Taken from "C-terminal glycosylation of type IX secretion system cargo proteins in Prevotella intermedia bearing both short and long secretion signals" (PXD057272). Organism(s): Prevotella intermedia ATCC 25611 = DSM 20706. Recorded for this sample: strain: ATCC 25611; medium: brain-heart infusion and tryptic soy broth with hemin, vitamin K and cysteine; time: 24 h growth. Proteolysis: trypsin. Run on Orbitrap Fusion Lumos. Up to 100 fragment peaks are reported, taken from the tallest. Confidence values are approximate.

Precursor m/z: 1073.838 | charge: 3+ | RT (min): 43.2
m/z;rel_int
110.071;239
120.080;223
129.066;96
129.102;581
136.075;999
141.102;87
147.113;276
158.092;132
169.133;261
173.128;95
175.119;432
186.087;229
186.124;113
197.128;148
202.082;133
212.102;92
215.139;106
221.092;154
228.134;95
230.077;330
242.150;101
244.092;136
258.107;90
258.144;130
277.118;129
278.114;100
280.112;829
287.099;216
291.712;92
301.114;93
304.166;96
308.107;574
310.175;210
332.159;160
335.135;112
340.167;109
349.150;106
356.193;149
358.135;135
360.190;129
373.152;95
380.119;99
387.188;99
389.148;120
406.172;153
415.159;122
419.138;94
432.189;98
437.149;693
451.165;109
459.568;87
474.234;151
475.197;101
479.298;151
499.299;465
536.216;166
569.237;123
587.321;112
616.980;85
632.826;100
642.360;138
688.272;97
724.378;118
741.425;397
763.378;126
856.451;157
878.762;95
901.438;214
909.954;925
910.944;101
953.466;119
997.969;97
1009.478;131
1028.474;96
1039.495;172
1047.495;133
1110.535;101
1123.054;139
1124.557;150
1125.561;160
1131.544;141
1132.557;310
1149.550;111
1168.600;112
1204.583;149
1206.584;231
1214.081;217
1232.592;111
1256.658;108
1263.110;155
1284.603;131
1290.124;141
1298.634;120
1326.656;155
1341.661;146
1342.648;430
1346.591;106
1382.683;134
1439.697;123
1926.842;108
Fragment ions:
| m/z | ion |
|---|---|
| 175.119 | y1 +R |
| 499.299 | y4 +PIN |
| 741.425 | y6 +LE |
| 856.451 | y7 +D |
| 632.826 | y10++ +HRD |
| 763.378 | y12++ +FN |
| 909.954 | y15++ +GHV |
| 1047.495 | y17++ +GW[Dioxidation] |
| 1132.557 | y19++ +GL |
| 1214.081 | y20++ +Y |
| 1342.648 | y23++ +SAV |
| 308.107 | b2 +C[Carbamidomethyl]F |
| 437.149 | b3 +E |
| 536.216 | b4 +V |
| 158.092 | y1-NH3 |
| 953.466 | y8-H2O |
| 901.438 | y15-NH3++ |
| 1290.124 | y22-H2O++ |
| 419.138 | b3-H2O |
| 280.112 | a2 |
| 221.092 | internal YG |
| 228.134 | internal IN |
| 258.144 | internal VSA |
| 277.118 | internal FE |
| 387.188 | internal EVSA |
| 110.071 | imm. H |
| 120.080 | imm. F |
| 136.075 | imm. Y |
Peptide matches:
  C[Carbamidomethyl]FEVSAVYGLGW[Dioxidation]GHVFNHRDDLEPINR (85%)
Formula: C143H207N41O43S | Cleavages seen: 13 of 26 | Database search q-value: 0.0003 | Neutral mass: 3218.492 Da